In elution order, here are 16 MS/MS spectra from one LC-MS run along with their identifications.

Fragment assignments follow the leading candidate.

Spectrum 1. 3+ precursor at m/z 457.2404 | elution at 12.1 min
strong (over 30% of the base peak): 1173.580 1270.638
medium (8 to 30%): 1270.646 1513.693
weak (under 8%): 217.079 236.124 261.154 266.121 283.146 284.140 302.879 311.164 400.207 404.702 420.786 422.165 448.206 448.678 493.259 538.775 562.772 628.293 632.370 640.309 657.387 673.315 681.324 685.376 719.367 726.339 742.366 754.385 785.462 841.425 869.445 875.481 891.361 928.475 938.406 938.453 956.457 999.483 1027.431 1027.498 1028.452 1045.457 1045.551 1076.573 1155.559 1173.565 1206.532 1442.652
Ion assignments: y5 493.259, y7 +PE 719.367, y10^2+ +SNR 538.775, y11 +P 1173.580, y12 +P 1270.638, y11-H2O 1155.559
Proposed peptide: VPPSNRPETSSAK
Assignment confidence: 0.90
Mods: none | Explained intensity: 53%

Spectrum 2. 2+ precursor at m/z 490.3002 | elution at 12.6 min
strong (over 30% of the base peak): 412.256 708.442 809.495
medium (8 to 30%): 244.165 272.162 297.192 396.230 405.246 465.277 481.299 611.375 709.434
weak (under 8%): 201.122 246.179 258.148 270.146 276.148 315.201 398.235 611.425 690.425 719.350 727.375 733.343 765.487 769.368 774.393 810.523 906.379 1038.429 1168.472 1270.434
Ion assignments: y2 +PK 244.165, y3 +A 315.201, y4 +P 412.256, y7 +PAK 708.442, y8 +T 809.495, y8^2+ 405.246, b3 +AVT 272.162, y3-H2O 297.192, precursor-H2O^2+ 481.299, int VT 201.122, int TPA 270.146
Proposed peptide: AVTPAKPAPK
Assignment confidence: 0.99
Mods: none | Explained intensity: 69%

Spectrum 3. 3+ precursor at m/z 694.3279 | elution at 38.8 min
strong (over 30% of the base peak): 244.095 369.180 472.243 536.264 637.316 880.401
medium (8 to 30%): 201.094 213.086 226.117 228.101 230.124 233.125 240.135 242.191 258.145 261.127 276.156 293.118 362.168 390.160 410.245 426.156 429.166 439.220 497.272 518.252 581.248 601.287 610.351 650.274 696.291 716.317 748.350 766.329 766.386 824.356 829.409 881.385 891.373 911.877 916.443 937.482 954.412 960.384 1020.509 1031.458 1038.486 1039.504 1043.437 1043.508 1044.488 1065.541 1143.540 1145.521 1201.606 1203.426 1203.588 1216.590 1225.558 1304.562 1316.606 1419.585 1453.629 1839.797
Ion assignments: y2 +EK 276.156, y3 +Y 439.220, y4 +P 536.264, y5 +T 637.316, y7 +NE 880.401, y16 1839.797, b6 610.351, b11^2+ 601.287, y2-H2O 258.145, y4-H2O 518.252, y6-H2O 748.350, y12-H2O 1453.629, y16-NH3^2+ 911.877, b10-H2O 1020.509, int TPY 362.168
Proposed peptide: IKPGVDPDDTYNETPYEK
Assignment confidence: 0.90
Mods: none | Explained intensity: 36% | Protein's organism: Oncorhynchus mykiss

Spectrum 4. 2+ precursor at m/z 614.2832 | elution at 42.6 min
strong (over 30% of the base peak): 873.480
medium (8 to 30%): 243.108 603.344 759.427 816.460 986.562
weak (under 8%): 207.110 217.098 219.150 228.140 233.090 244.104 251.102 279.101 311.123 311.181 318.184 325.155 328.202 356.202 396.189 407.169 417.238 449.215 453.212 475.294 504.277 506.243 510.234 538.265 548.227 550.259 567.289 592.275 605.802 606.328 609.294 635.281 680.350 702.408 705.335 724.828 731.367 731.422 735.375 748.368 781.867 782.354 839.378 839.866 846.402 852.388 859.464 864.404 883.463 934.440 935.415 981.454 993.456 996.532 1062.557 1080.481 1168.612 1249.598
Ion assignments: y4 475.294, y5 +M 606.328, y6 +E 735.375, y7 +E 864.404, y8 +E 993.456, y9 +S 1080.481, y7-H2O 846.402, b2-H2O 217.098, a2 207.110
Proposed peptide: FSEEEMQSLK
Assignment confidence: 0.90
Mods: none | Explained intensity: 6%

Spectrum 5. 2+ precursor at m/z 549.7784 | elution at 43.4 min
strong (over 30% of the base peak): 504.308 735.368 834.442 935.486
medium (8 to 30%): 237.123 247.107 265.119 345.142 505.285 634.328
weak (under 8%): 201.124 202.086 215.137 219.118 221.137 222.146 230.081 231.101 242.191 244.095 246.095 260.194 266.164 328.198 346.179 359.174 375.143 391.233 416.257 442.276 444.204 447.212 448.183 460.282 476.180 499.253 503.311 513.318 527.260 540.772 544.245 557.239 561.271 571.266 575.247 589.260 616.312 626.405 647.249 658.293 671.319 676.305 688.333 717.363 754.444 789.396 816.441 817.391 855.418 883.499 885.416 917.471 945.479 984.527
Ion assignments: y2 +LK 260.194, y3 +M 391.233, y4 +N 505.285, y5 +E 634.328, y6 +T 735.368, y7 +V 834.442, y8 +T 935.486, b2 +YT 265.119, y5-H2O 616.312, y6-H2O 717.363, y7-H2O 816.441, y8-H2O 917.471, b2-H2O 247.107, b3-H2O 346.179, a2 237.123, precursor-H2O^2+ 540.772, int TV 201.124, int EN 244.095, int TEN 345.142, int NML 359.174, int TENM 476.180
Proposed peptide: YTVTENMLK
Assignment confidence: 0.99
Mods: none | Explained intensity: 67%

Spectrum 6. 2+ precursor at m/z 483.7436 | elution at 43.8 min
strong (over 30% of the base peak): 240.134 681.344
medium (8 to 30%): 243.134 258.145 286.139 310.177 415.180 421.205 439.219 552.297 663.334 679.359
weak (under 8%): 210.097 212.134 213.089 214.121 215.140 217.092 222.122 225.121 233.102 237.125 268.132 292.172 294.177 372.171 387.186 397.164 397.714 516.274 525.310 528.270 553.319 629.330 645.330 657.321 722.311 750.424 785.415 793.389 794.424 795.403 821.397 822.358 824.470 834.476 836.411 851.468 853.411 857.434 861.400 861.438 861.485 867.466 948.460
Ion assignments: y2 +KY 310.177, y3 +E 439.219, y4 +I 552.297, y5 +E 681.344, y6 +I 794.424, y6^2+ 397.714, b3 +DGI 286.139, b4 +E 415.180, b5 +I 528.270, b6 +E 657.321, b7 +K 785.415, y3-H2O 421.205, y5-H2O 663.334, b3-H2O 268.132, b4-H2O 397.164, a3 258.145, a4 387.186, int IE-CO 215.140, int IE-H2O 225.121, int IE 243.134
Proposed peptide: DGIEIEKY
Assignment confidence: 0.99
Mods: none | Explained intensity: 70% | Protein's organism: Oncorhynchus mykiss

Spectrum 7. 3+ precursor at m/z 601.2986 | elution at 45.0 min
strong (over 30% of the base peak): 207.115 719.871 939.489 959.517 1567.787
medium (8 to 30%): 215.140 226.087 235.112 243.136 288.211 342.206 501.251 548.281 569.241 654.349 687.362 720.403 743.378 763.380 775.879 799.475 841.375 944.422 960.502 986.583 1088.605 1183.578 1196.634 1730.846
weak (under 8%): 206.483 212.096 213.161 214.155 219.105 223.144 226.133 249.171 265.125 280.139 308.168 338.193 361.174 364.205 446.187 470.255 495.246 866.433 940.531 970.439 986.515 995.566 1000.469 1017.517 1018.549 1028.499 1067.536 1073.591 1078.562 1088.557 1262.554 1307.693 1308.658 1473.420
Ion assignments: y3 +YYR 501.251, y5 +LE 743.378, y7 +PV 939.489, y7^2+ 470.255, y9 +TR 1196.634, y11^2+ +NQ 719.871, y12 +E 1567.787, y13 +Y 1730.846, b2 +AY 235.112, y8-NH3 1078.562, y10-NH3 1307.693, y10-NH3^2+ 654.349, y12-NH3^2+ 775.879, a2 207.115, int VL 213.161, int LE-CO 215.140, int LE 243.136
Proposed peptide: AYENQTRPVLEYYR
Assignment confidence: 0.99
Mods: none | Explained intensity: 52% | Protein's organism: Oncorhynchus mykiss

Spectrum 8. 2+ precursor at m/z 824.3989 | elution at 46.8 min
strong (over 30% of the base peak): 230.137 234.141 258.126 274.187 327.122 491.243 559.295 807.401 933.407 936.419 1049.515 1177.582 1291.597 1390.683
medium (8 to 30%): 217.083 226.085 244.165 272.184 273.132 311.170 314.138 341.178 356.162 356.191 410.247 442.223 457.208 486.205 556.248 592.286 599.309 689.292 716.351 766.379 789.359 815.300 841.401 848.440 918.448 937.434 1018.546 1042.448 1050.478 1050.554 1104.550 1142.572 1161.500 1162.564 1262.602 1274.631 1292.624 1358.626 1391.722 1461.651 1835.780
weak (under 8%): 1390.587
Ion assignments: y2 +SK 234.141, y5 +GEA 491.243, y6 +T 592.286, y9 +ETN 936.419, y10 +L 1049.515, y11 +Q 1177.582, y12 +N 1291.597, y13 +V 1390.683, b2 +AW 258.126, b7 841.401, y8-H2O 789.359, int NQL 356.191
Proposed peptide: AWVNQLETNTGEASK
Assignment confidence: 0.99
Mods: none | Explained intensity: 38%

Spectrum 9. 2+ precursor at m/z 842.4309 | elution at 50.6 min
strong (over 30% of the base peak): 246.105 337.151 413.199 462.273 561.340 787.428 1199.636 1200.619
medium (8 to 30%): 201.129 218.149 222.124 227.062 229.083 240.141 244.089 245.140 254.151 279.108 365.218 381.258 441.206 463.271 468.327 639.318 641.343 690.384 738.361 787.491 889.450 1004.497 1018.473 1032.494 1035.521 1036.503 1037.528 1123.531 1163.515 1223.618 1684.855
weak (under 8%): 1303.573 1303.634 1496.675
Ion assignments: y2 +AK 218.149, y3 +F 365.218, y4 +P 462.273, y5 +V 561.340, y6 +E 690.384, y7 +P 787.428, y11 1199.636, b2 +[+42.0106]-AD 229.083, b10 1123.531
Proposed peptide: [+42.0106]-ADQKPTVDPEVPFAK
Assignment confidence: 0.99
Mods: acetylation on the N-terminus | Explained intensity: 41%

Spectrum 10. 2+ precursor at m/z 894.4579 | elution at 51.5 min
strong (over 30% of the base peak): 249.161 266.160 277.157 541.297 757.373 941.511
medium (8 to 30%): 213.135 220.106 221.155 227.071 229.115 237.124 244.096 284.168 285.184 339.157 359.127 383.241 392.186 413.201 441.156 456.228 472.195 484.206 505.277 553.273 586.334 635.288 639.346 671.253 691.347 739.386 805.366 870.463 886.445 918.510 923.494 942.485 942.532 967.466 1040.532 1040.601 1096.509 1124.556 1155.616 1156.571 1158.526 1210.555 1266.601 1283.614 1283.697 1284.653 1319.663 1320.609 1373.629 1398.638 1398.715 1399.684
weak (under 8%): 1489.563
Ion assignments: y2 +HK 284.168, y3 +V 383.241, y7 757.373, y8 +L 870.463, y9 +A 941.511, y11 +DV 1155.616, b2 +LY 277.157, y2-H2O 266.160, y7-H2O 739.386, y9-H2O 923.494, a2 249.161
Proposed peptide: LYLDQDVALSEGTVHK
Assignment confidence: 0.90
Mods: none | Explained intensity: 40%

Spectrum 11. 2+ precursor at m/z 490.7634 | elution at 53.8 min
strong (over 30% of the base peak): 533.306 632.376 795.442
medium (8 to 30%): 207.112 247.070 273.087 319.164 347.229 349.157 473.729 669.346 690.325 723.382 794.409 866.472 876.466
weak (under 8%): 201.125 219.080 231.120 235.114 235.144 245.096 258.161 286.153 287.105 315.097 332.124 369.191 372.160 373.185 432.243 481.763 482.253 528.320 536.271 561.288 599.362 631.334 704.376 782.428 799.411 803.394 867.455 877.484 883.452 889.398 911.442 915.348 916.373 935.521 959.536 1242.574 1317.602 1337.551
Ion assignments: y3 +SLK 347.229, y4 +W 533.306, y5 +V 632.376, y6 +Y 795.442, y7 +A 866.472, b3 +NAY 349.157, b3-NH3 332.124, precursor-H2O^2+ 481.763, precursor-NH3^2+ 482.253, int SL 201.125, int VW-CO 258.161, int VW 286.153, int VWS 373.185
Proposed peptide: NAYVWSLK
Assignment confidence: 0.99
Mods: none | Explained intensity: 54%

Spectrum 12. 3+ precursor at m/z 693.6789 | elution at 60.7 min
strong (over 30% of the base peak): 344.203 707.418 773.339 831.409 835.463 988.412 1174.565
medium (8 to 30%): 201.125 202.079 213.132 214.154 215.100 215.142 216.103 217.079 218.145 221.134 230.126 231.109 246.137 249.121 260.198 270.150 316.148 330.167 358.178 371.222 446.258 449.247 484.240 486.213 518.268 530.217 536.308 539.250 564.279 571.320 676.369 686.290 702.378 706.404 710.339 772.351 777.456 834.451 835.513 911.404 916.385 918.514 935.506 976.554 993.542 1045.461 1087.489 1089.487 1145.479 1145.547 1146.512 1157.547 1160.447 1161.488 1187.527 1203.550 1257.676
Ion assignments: y2 +IK 260.198, y4 +FE 536.308, y6 +GL 706.404, y7 +A 777.456, y8 +G 834.451, y9 +T 935.506, b2 +TD 217.079, b8 988.412, b9 +V 1087.489, b15^2+ 772.351, y3-H2O 371.222, int REED 530.217
Proposed peptide: TDELREEDVGTGAGLFEIK
Assignment confidence: 0.90
Mods: none | Explained intensity: 24%

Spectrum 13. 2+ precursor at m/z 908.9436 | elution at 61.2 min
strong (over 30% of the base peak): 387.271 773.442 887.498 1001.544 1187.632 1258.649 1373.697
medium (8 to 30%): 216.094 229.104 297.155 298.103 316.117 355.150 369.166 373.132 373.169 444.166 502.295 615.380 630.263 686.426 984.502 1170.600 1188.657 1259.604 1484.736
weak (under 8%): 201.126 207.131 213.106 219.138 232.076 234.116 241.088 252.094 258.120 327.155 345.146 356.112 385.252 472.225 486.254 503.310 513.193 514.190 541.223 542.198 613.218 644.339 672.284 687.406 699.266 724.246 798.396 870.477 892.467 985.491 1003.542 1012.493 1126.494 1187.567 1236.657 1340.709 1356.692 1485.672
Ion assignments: y3 +LVR 387.271, y4 +D 502.295, y5 +I 615.380, y6 +A 686.426, y7 +S 773.442, y8 +N 887.498, y9 +N 1001.544, y10 +W 1187.632, y11 +A 1258.649, y12 +D 1373.697, b6 630.263, y8-NH3 870.477, y9-NH3 984.502, y10-NH3 1170.600, y13-H2O 1484.736, y13-NH3 1485.672, b3-H2O 297.155, b5-H2O 541.223, int QED 373.132
Proposed peptide: VSQEDAWNNSAIDLVR
Assignment confidence: 0.99
Mods: none | Explained intensity: 60%

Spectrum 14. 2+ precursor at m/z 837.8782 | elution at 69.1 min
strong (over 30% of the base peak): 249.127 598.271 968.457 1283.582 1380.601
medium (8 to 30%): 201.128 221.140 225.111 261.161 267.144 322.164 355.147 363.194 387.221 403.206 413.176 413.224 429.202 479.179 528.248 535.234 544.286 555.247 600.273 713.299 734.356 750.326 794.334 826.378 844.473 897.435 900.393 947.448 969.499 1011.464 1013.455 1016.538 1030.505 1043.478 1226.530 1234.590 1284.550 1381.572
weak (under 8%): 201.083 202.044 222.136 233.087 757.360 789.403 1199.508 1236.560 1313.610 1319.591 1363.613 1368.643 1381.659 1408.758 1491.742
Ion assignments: y4 598.271, y5 +D 713.299, y6 +I 826.378, y7 +A 897.435, y8 +A 968.457, y10 +EE 1226.530, y11 +G 1283.582, y12 +P 1380.601, y12-NH3 1363.613, a2 267.144, int AIDE 429.202, int PGEEAA 555.247
Proposed peptide: FFPGEEAAIDEYMR
Assignment confidence: 0.99
Mods: none | Explained intensity: 35%

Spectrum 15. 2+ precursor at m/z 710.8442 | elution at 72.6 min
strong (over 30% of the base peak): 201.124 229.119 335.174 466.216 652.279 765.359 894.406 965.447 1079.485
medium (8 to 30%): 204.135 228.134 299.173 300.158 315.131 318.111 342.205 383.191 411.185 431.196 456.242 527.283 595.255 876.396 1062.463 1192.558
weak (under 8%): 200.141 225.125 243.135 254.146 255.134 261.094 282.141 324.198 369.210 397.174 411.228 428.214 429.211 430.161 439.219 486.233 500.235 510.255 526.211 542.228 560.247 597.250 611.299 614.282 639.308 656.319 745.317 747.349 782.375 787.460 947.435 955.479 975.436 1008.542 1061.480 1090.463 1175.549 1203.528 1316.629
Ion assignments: y2 +GK 204.135, y3 +M 335.174, y4 +M 466.216, y5 +E 595.255, y6 +G 652.279, y7 +L 765.359, y7^2+ 383.191, y8 +E 894.406, y9 +A 965.447, y10 +N 1079.485, y11 +L 1192.558, b2 +DL 229.119, b3 +L 342.205, b4 +N 456.242, b5 +A 527.283, b6 +E 656.319, b9 +LGE 955.479, y7-H2O 747.349, y8-H2O 876.396, y9-H2O 947.435, y10-H2O 1061.480, y10-NH3 1062.463, y11-NH3 1175.549, b3-H2O 324.198, b4-NH3 439.219, b5-NH3 510.255, b6-NH3 639.308, a2 201.124, int LN-CO 200.141, int EL-H2O 225.125, int LN 228.134, int EL 243.135, int LNA 299.173, int ELG 300.158, int NAE 315.131, int GEM 318.111, int LNAE 428.214, int LGEM 431.196
Proposed peptide: DLLNAELGEMMGK
Assignment confidence: 0.99
Mods: none | Explained intensity: 88% | Protein's organism: Oncorhynchus mykiss

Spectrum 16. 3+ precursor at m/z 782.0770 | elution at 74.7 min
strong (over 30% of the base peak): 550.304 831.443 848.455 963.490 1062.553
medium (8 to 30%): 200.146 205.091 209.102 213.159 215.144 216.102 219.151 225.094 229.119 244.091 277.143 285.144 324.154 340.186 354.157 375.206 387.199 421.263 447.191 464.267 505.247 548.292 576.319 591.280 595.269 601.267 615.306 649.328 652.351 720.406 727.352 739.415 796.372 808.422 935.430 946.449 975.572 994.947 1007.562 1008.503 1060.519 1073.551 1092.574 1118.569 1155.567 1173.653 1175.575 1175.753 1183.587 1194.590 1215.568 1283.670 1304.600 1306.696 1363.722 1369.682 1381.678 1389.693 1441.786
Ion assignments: y3 +FVR 421.263, y4 +E 550.304, y6 +AV 720.406, y7 +Q 848.455, y8 +D 963.490, y9 +V 1062.553, y12 +NNV 1389.693, b11 1183.587, y7-NH3 831.443, y8-NH3 946.449, b13-H2O 1363.722
Proposed peptide: LGILDQVTDNNVVDQAVEFVR
Assignment confidence: 0.90
Mods: none | Explained intensity: 33%

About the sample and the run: The sample was taken from Oncorhynchus mykiss. Sample details: material: posterior intestinal mucosa; treatment: Yersinia ruckeri biotype 2 (A7959-11) bath exposure; time: 3 days post exposure; extract: FASP tryptic digest. Peptides were produced with trypsin as the protease. Mass spectrometer: TripleTOF 5600.